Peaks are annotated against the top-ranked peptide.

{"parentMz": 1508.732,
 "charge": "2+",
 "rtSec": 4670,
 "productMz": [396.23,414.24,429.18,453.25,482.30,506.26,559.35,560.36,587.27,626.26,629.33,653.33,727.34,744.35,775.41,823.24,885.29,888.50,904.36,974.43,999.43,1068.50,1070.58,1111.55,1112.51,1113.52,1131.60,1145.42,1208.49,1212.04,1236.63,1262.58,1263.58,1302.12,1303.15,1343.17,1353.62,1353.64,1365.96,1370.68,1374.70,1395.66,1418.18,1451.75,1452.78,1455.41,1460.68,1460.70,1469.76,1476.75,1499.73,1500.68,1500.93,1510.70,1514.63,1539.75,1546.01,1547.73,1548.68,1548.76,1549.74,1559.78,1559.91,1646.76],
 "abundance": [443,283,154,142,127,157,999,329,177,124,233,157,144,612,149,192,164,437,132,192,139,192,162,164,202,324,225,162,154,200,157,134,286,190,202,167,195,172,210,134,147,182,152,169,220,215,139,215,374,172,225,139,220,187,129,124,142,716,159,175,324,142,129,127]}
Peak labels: y5 at 559.35 | y7 +SE at 775.41 | y8 +L at 888.50 | y13 at 1460.70 | y14 +S at 1547.73 | y25^2 at 1302.12 | b6 at 629.33 | b7 +D at 744.35 | b14 at 1370.68 | b15 +V at 1469.76 | b4-18 at 396.23 | b10-17 at 999.43 | b11-18 at 1111.55 | b11-17 at 1112.51 | b15-18 at 1451.75 | b16-17 at 1539.75 | parent-18^2 at 1499.73
Hits: {"QVSVTNDGSQLGALVSPEC[+71.0371]GDLSEPTTLK": "good"}
PTMs: propionamide on C19
Share of listed intensity explained: 39%
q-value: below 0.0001
Protein match: IQ motif and SEC7 domain-containing protein 1 (IQSEC1, Q6DN90)
Neutral mass: 3015.449 Da
Order not fixed by the main ion series: Q1-V4, T5-N6, G8-L14, P17-D21, S23-E24, P25-K29

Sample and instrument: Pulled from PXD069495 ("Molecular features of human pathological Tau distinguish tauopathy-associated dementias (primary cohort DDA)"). The material is from Homo sapiens. Sample conditions: material: cerebral cortex; clinical group: chronic traumatic encephalopathy; extract: sarkosyl-insoluble fraction. Digestion enzyme: trypsin. Mass spectrometer: timsTOF Pro.